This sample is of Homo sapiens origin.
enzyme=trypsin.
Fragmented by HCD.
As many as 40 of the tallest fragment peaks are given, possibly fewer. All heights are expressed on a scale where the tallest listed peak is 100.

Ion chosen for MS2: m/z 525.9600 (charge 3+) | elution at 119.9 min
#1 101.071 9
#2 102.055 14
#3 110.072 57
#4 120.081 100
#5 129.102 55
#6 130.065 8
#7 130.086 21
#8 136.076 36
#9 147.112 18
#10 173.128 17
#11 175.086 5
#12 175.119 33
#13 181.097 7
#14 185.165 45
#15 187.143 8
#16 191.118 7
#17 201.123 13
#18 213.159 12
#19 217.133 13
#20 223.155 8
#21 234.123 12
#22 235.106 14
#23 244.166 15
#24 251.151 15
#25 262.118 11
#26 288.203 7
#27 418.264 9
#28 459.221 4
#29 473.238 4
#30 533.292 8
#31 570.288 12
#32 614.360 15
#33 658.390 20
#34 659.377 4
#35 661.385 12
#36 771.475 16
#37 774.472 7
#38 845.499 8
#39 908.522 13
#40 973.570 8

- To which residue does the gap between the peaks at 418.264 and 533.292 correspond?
  Delta = 115.028; match: aspartate (D) (residue mass 115.027).

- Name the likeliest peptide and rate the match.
  VLNFEQAIKDGTIK
Confidence: very likely

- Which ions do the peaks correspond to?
  147.112 y1; 418.264 y4; 533.292 y5; 661.385 y6; 774.472 y7; 845.499 y8; 973.570 y9; 213.159 b2; 129.102 y1-H2O; 130.086 y1-NH3; 201.123 y4-NH3++; 185.165 a2; 101.071 imm. Q; 102.055 imm. E; 120.081 imm. F

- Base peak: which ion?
  m/z 120.081 is due to imm. F, that is, the immonium ion of phenylalanine.

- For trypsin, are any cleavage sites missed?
  1 missed: after K9.

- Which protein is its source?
  N-alpha-acetyltransferase 35, NatC auxiliary subunit (NAA35, Q5VZE5), residues 83 to 96.

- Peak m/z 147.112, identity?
  m/z 147.112, ion y1, the last residue (K), charge 1+.